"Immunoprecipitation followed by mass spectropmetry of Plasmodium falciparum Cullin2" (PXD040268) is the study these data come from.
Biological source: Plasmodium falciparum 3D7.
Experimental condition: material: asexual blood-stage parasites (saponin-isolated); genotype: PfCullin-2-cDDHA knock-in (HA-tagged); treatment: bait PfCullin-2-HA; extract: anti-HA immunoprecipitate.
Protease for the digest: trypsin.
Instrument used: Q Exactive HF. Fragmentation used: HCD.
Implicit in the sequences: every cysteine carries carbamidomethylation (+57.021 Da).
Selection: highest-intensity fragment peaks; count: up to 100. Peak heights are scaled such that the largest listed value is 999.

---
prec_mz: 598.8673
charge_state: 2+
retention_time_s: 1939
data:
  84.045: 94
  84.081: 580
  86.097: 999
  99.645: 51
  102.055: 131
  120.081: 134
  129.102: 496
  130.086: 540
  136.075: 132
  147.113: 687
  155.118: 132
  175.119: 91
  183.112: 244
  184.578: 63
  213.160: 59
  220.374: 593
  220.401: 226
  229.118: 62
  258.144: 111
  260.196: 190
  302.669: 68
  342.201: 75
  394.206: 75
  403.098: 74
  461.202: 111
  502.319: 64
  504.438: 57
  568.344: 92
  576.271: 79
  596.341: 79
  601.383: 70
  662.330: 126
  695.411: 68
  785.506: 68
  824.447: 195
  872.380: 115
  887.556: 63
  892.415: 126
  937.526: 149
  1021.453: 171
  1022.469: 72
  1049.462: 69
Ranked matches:
- [+27.9949]-NNLIILDIIK - doubtful, 25%
- VIEGSLQPIIK - doubtful, 15%
Precursor neutral mass: 1195.720 Da
Fragment matches (best match): Imm-K-NH3 at 84.081 | Imm-L/I at 86.097 | y1-H2O at 129.102 | y1-NH3 at 130.086 | y1 at 147.113 | y2 at 260.196 | int(ILD) at 342.201 | a5 at 568.344 | b5 at 596.341 | y5 at 601.383 | b7 at 824.447 | b8 at 937.526